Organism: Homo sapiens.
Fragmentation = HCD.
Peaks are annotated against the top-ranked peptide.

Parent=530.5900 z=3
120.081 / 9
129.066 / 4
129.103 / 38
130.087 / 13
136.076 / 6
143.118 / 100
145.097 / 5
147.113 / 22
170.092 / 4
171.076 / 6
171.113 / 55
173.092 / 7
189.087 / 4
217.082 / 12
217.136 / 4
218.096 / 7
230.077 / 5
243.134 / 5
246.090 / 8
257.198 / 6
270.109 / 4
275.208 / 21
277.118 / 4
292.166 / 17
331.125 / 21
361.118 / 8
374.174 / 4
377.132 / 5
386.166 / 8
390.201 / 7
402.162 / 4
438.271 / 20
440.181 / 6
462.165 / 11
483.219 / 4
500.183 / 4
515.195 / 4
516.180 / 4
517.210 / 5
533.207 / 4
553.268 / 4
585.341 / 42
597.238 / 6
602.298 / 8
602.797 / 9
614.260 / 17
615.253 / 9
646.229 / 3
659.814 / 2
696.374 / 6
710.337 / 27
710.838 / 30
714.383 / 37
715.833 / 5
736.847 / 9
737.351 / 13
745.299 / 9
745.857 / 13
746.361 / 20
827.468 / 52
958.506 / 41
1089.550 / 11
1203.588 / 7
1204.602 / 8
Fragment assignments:
| m/z | ion |
|---|---|
| 120.081 | imm(F) |
| 129.103 | y1-H2O |
| 130.087 | y1-NH3 |
| 136.076 | imm(Y) |
| 143.118 | a2 |
| 145.097 | internal AT-CO |
| 147.113 | y1 |
| 171.113 | b2 |
| 173.092 | internal AT |
| 189.087 | internal TD-CO |
| 217.082 | internal TD |
| 218.096 | internal NM-CO |
| 230.077 | internal DN |
| 243.134 | internal LE |
| 246.090 | internal NM |
| 257.198 | y2-H2O |
| 275.208 | y2 |
| 277.118 | internal EF |
| 292.166 | internal YK |
| 331.125 | internal TDN |
| 361.118 | internal DNM |
| 374.174 | internal MLE |
| 377.132 | internal NMM |
| 390.201 | internal LEF |
| 402.162 | internal ATDN |
| 438.271 | y3 |
| 440.181 | internal EFY |
| 462.165 | internal TDNM |
| 483.219 | b5-H2O |
| 553.268 | internal LEFY |
| 585.341 | y4 |
| 602.298 | y9^2+ |
| 602.797 | y9^2+ M+1 |
| 614.260 | b6-H2O |
| 659.814 | y10^2+ |
| 696.374 | y5-H2O |
| 710.337 | y11^2+ |
| 710.838 | y11^2+ M+1 |
| 714.383 | y5 |
| 736.847 | y12-H2O^2+ |
| 737.351 | y12-H2O^2+ M+1 |
| 745.299 | b7-H2O |
| 745.857 | y12^2+ |
| 746.361 | y12^2+ M+1 |
| 827.468 | y6 |
| 958.506 | y7 |
| 1089.550 | y8 |
| 1203.588 | y9 |
Hits:
1) VATDNMMLEFYKK 90%
Modifications: none
Chemical formula: C71H112N16O21S2
Error: -9.3 ppm
Matched intensity: 91%
Backbone bonds with an ion: 12 of 12
Protein: Rho GTPase-activating protein 44 (ARHGAP44, Q17R89)
Organism: Homo sapiens
Measured neutral mass: 1588.748 Da
Order taken from the database: none